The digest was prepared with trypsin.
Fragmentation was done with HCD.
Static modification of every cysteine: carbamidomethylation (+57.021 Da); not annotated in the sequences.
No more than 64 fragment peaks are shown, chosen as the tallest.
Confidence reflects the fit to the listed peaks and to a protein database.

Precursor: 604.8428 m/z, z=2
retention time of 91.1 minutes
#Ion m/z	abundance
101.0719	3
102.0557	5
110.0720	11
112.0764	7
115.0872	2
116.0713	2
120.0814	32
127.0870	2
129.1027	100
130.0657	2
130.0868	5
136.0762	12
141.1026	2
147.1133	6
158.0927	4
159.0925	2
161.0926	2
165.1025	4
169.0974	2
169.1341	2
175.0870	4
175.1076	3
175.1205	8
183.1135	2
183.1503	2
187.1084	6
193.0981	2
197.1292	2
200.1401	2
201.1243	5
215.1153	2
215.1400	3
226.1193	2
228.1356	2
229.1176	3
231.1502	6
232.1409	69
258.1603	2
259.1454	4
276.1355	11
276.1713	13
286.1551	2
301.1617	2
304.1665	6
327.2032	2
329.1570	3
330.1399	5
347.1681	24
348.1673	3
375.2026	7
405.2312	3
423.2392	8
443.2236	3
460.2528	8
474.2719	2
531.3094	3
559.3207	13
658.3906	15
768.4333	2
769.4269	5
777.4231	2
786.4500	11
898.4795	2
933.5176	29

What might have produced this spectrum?
FKFQVVIN[Deamidated]GR (firm)

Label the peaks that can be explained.
101.07 = immonium Q, 120.08 = immonium F, 158.09 = y1-NH3, 175.12 = y1, 200.14 = QV-CO internal, 201.12 = IN[Deamidated]-CO internal, 215.12 = y2-NH3, 228.14 = QV internal, 229.12 = IN[Deamidated] internal, 232.14 = y2, 258.16 = b2-H2O, 259.15 = b2-NH3, 276.14 = FQ internal, 276.17 = b2, 327.20 = QVV internal, 329.16 = y3-H2O, 330.14 = y3-NH3, 347.17 = y3, 375.20 = FQV internal, 405.23 = b3-H2O, 423.24 = b3, 443.22 = y4-NH3, 460.25 = y4, 474.27 = FQVV internal, 531.31 = y9++, 559.32 = y5, 658.39 = y6, 769.43 = y7-NH3, 786.45 = y7, 933.52 = y8